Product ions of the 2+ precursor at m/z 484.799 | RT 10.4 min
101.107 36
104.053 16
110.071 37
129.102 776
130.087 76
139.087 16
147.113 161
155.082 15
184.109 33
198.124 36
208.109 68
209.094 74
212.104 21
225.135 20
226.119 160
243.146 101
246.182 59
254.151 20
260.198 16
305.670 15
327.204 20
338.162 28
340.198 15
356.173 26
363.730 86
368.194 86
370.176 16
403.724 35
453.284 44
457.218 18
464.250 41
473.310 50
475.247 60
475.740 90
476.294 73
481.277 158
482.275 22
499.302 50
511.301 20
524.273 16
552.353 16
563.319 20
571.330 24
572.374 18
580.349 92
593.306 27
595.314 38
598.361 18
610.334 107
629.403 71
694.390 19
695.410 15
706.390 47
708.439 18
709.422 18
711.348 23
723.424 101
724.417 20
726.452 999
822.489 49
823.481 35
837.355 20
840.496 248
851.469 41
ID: KNPGVNIVK - 0.99
Formula: C43H77N13O12
Calculated mass: 967.5815 Da
Intensity explained: 75%
Cleavages seen: 8 of 8
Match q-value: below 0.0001
Organism: Methanococcus maripaludis
Precursor neutral mass: 967.583 Da
Order not shown by the fragments: none
Explained peaks: y7 = 726.452, y1-H2O = 129.102, y8 = 840.496, y1 = 147.113, b2-NH3 = 226.119, int PGVNI = 481.277, b6 = 610.334, b2 = 243.146, int PGVNIV = 580.349, y7++ = 363.730, int NPGV = 368.194, y1-NH3 = 130.087, y6 = 629.403, y2 = 246.182, y4 = 473.310, b8 = 822.489, b7-NH3 = 706.390, a1 = 101.107, int NP-CO = 184.109, b6-NH3 = 593.306, int NP = 212.104, int VNI = 327.204, int PGV = 254.151, b2-H2O = 225.135, y5 = 572.374, y7-NH3 = 709.422, b6++ = 305.670, int PG = 155.082, b3 = 340.198

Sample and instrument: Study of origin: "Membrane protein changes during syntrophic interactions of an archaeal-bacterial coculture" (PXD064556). Organisms in this study: Nitratidesulfovibrio vulgaris str. Hildenborough and Methanococcus maripaludis S2. Recorded for this sample: treatment: monoculture; material: whole cells; medium: CCMA medium, anaerobic, 37 °C; time: stationary phase. The digest was prepared with trypsin. Spectra were acquired by HCD fragmentation; the instrument was Orbitrap Exploris 480.